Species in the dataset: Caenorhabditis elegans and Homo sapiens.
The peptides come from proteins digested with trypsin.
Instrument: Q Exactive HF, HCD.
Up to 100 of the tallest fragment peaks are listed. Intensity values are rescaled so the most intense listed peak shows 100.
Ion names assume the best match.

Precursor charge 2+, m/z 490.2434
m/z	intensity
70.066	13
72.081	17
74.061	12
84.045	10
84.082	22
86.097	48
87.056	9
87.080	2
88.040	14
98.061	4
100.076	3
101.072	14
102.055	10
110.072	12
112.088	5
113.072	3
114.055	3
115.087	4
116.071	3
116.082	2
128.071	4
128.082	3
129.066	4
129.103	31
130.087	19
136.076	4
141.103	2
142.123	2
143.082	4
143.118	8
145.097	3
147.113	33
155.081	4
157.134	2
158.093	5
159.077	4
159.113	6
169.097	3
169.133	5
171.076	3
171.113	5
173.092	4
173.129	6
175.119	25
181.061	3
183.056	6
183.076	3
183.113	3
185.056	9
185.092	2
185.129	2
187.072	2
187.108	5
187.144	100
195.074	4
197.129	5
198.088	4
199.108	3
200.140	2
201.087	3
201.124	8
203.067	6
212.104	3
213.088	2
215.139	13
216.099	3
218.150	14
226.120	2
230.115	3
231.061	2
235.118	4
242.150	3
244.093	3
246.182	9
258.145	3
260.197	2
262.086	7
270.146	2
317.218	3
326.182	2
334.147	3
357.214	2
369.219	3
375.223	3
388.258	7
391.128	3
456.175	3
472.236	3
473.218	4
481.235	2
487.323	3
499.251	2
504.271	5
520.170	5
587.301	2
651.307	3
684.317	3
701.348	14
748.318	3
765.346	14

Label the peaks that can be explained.
187.14 is a2 | 86.10 is immonium L/I | 147.11 is y1 | 129.10 is y1-H2O | 84.08 is immonium K-NH3 | 130.09 is y1-NH3 | 72.08 is immonium V | 765.35 is y6 | 701.35 is y6-CH4SO | 215.14 is b2 | 74.06 is a1 | 102.06 is immonium E | 84.05 is immonium E-H2O | 246.18 is y2 | 87.06 is immonium N | 197.13 is b2-H2O | 504.27 is y4 | 520.17 is int(NM(ox)EE) | 375.22 is y3 | 391.13 is int(NM(ox)E) | 748.32 is y6-NH3 | 651.31 is y5 | 481.24 is p-H2O++ | 587.30 is y5-CH4SO | 357.21 is y3-H2O

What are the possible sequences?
{"TLNM(ox)EEVK": "secure"}

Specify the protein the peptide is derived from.
Branched-chain-amino-acid aminotransferase, cytosolic (bcat-1, P54688, Caenorhabditis elegans), residues 333 to 340.